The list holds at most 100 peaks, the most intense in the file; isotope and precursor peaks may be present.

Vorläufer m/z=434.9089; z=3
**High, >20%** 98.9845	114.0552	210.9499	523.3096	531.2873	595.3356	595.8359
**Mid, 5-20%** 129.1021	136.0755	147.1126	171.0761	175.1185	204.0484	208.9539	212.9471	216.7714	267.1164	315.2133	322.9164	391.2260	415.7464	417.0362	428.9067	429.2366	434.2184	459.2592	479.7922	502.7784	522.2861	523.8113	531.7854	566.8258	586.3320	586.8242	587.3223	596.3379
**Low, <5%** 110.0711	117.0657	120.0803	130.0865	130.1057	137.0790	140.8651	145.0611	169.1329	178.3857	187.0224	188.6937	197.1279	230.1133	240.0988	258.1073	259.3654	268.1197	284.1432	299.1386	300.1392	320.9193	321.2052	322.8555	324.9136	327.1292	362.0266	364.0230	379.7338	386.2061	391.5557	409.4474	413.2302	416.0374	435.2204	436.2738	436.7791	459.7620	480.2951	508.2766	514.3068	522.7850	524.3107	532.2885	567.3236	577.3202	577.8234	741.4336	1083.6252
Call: (+42.01)-AGSSSLEAVRRK
Probability correct: 99%
Could also be: nothing close
Modifications: acetylation on the N-terminus
Theoretical neutral mass: 1301.7052 Da
Error: -0.2 ppm
Share of listed intensity explained: 49%
Cleavages seen: 7 of 11
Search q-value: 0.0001
Protein match: Tropomyosin 1, alpha (Tpm1, E9Q455)
Location: 2-13
Organism: Mus musculus
Measured neutral mass: 1301.705 Da
Residues the ladder does not order: S5-L6, A8-R11
Annotation: 114.0552 [b1] | 117.0657 [int(GS-CO)] | 129.1021 [y1-H2O] | 130.0865 [y1-NH3] | 130.1057 [y1-H2O 13C] | 145.0611 [int(GS)] | 147.1126 [y1] | 171.0761 [b2] | 230.1133 [a3] | 240.0988 [b3-H2O] | 258.1073 [b3] | 315.2133 [y5 2+] | 327.1292 [b4-H2O] | 379.7338 [y6 2+] | 428.9067 [prec-H2O 3+] | 479.7922 [y8 2+] | 480.2951 [y8 2+ 13C] | 514.3068 [y9-H2O 2+] | 523.3096 [y9 2+] | 523.8113 [y9 2+ 13C] | 524.3107 [y9 2+ 13C2] | 566.8258 [y10 2+] | 567.3236 [y10 2+ 13C] | 586.3320 [y11-H2O 2+] | 586.8242 [y11-NH3 2+] | 587.3223 [y11-NH3 2+ 13C] | 595.3356 [y11 2+] | 595.8359 [y11 2+ 13C] | 596.3379 [y11 2+ 13C2] | 741.4336 [y6-NH3]

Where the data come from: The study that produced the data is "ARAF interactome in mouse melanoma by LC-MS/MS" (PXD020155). Species: Mus musculus. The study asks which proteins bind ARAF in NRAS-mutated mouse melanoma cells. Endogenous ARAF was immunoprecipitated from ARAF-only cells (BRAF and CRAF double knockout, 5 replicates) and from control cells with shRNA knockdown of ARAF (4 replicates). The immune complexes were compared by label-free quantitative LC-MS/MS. Conditions of this sample: strain: NRAS-mutated mouse melanoma cells; material: cultured melanoma cells; medium: HAM F-12 with 10% fetal bovine serum; extract: anti-ARAF immunoprecipitation, on-bead tryptic digest. Enzyme: trypsin. Acquisition details: instrument Q Exactive HF-X, fragmentation HCD.